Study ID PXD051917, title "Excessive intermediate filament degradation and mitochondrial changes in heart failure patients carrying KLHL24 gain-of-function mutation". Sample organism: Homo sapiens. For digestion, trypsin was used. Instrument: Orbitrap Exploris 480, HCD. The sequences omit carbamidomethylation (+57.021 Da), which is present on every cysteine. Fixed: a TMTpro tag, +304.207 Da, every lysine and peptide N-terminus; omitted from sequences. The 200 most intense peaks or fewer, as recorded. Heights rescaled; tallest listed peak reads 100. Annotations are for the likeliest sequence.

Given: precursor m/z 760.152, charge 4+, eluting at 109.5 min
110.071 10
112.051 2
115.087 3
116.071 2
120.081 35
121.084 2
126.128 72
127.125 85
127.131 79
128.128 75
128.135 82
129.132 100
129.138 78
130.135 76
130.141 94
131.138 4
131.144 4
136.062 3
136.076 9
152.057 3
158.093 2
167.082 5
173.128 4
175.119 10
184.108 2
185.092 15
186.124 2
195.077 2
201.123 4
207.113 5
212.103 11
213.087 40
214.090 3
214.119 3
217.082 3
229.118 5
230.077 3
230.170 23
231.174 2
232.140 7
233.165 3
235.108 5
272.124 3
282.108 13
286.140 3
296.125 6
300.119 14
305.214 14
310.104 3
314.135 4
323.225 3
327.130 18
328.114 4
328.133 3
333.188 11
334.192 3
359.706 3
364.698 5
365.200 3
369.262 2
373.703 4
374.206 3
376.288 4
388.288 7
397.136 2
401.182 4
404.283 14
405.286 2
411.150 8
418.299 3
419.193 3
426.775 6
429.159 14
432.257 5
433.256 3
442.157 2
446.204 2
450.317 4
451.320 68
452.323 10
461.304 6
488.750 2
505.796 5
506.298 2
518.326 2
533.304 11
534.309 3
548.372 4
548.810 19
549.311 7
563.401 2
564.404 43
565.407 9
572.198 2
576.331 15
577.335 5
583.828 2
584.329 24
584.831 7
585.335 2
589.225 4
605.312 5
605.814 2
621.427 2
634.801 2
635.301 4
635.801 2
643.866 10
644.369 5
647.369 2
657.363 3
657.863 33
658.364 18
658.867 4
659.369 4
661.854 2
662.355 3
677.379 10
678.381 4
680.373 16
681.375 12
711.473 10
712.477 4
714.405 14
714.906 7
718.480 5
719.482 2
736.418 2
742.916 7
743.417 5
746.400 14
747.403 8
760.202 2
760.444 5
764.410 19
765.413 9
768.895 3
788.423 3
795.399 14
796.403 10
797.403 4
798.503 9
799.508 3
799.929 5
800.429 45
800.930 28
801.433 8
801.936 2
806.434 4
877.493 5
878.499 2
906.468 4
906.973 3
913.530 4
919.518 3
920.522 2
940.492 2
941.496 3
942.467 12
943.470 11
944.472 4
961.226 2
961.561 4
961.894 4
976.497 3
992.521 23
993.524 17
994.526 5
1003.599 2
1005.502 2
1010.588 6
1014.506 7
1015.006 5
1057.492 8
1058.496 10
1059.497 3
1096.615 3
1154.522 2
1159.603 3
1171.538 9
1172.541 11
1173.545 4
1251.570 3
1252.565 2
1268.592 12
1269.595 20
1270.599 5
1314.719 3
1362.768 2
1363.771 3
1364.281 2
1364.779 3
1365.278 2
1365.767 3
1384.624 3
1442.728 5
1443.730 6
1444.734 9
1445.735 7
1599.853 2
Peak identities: tag reporter (129.132) | tag reporter (130.141) | tag reporter (127.125) | tag reporter (128.135) | tag reporter (127.131) | tag reporter (129.138) | tag reporter (130.135) | tag reporter (128.128) | tag reporter (126.128) | y1 (451.320) | b9 2+ (800.429) | y2 (564.404) | immonium F (120.081) | b6 2+ (657.863) | b9 2+ isotope (800.930) | b5 2+ (584.329) | b4 2+ (548.810) | b6 2+ isotope (658.364) | b7 2+ (714.405) | int(DPDT) (429.159) | int(PDS) (300.119) | intact tag (305.214) | int(PDS-H2O) (282.108) | y3 (711.473) | y1 isotope (452.323) | y4 (798.503) | y2 isotope (565.407) | b9 2+ 2nd isotope (801.433) | b8 2+ (742.916) | b4 2+ isotope (549.311) | b7 2+ isotope (714.906) | b5 2+ isotope (584.831) | b13 2+ (1014.506) | int(PDT-H2O) (296.125) | y6 (1010.588) | b2 2+ (426.775) | b8 2+ isotope (743.417) | y6 2+ (505.796) | b13 2+ isotope (1015.006) | tag reporter (131.144) | int(DPD) (328.114) | b6 2+ 2nd isotope (658.867) | int(PDT) (314.135) | b11 2+ (906.468) | tag reporter (131.138) | y5 (913.530) | b6 2+ 3rd isotope (659.369) | y3 isotope (712.477) | b4 (1096.615) | int(LGD) (286.140) | b6 (1314.719) | y4 isotope (799.508) | b11 2+ isotope (906.973) | b9 (1599.853) | immonium F isotope (121.084) | b9 2+ 3rd isotope (801.936) | b13-H2O 2+ (1005.502) | b1 2+ (369.262) | y6 2+ isotope (506.298) | b5 2+ 2nd isotope (585.335)
Candidates: {"KDEDAFLGDPDTDPDSFLK": "99%"}
Molecular formula: C117[13C]21H212N24[15N]6O45
Theoretical neutral mass: 3036.5749 Da
Intensity explained: 62%
Backbone bonds with an ion: 15 of 18
From protein: Glutathione hydrolase 7 (GGT7, Q9UJ14)
Location: 45-63
Organism: Homo sapiens
Measured neutral mass: 3036.579 Da
Stretches of unproven order: E3-D4, P10-D11, T12-D13